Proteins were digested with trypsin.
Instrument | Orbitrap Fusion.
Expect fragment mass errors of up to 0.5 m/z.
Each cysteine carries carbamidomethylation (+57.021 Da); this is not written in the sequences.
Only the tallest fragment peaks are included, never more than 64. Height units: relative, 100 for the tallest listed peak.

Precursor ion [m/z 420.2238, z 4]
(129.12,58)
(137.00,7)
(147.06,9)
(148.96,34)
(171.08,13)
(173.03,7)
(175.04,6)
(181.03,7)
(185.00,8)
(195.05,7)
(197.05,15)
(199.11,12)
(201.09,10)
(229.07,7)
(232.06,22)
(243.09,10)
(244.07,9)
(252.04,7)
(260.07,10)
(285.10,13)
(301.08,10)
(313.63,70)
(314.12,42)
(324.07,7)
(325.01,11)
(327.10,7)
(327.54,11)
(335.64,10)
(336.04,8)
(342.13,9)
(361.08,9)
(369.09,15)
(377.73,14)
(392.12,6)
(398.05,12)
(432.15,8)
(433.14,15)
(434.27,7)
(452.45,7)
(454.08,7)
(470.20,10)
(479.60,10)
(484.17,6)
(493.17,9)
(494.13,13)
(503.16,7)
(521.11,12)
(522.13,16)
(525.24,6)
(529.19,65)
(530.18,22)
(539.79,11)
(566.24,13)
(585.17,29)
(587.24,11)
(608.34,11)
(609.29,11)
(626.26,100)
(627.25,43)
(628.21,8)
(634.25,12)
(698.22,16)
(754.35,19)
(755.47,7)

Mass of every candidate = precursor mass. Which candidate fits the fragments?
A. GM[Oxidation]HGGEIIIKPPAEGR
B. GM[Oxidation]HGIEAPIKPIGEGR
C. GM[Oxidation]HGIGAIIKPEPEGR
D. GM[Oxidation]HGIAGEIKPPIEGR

A (GM[Oxidation]HGGEIIIKPPAEGR). Looking at matched b and y ions, we get 18 for A, 8 for B, 8 for C and 6 for D.

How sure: 99%
Assignments: y1 (175.04); y2 (232.06); y3 (361.08); y3 2+ (181.03); y4 (432.15); y5 (529.19); y6 (626.26); y6 2+ (313.63); y7 (754.35); b3 (342.13); b6 (585.17); b7 (698.22); b3-H2O (324.07); b11-H2O 2+ (566.24); a3 (314.12); y5 M+1 (530.18); y6 M+1 (627.25); y7 M+1 (755.47)